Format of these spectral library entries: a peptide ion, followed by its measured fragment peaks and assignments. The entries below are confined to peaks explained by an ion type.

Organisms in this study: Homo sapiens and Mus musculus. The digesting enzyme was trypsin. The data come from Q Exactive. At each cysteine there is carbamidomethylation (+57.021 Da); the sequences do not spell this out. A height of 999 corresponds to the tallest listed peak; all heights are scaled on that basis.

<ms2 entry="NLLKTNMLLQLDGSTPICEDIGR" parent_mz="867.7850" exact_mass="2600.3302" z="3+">
<moz>959.460 1319.595 928.526 1204.549 242.149 749.323 815.446 200.139 228.134 480.234 1060.504 345.224 1432.664 1041.621 1147.543 232.141 341.218 589.303</moz>
<abundance>999 333 315 290 258 240 233 228 225 223 196 178 172 155 152 112 110 105</abundance>
<ion>"y8" "y12" "b8" "y11" "int LQ" "y6" "b7" "a2" "b2" "y8 2+" "y9" "y3" "y13" "b9" "y10" "y2" "b3" "y5"</ion>
</ms2>
Match probability: 99%

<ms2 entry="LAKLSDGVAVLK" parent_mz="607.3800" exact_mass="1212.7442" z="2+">
<moz>129.102 788.450 901.533 515.318 86.097 84.081 426.306 200.139 147.112 260.196 157.133 550.836 586.392 1029.628 185.128 313.223 701.416 408.296 130.086 430.301 855.493 359.264 506.805 770.439 954.562 883.522 242.185 784.455 628.364 444.246 295.212 428.251</moz>
<abundance>999 362 319 310 217 186 181 168 164 156 116 103 101 72 71 70 67 67 66 66 65 57 54 54 48 44 42 27 23 23 22 22</abundance>
<ion>"y1-H2O" "y8" "y9" "y10 2+" "immonium L/I" "immonium K-NH3" "b4" "int AK" "y1" "y2" "a2" "y11 2+" "y6" "y10" "b2" "b3" "y7" "b4-H2O" "y1-NH3" "y4" "b9" "y3" "y10-NH3 2+" "y8-H2O" "b10" "y9-H2O" "y2-H2O" "b8" "b6" "int KLSD" "b3-H2O" "b9 2+"</ion>
</ms2>
Match probability: 99%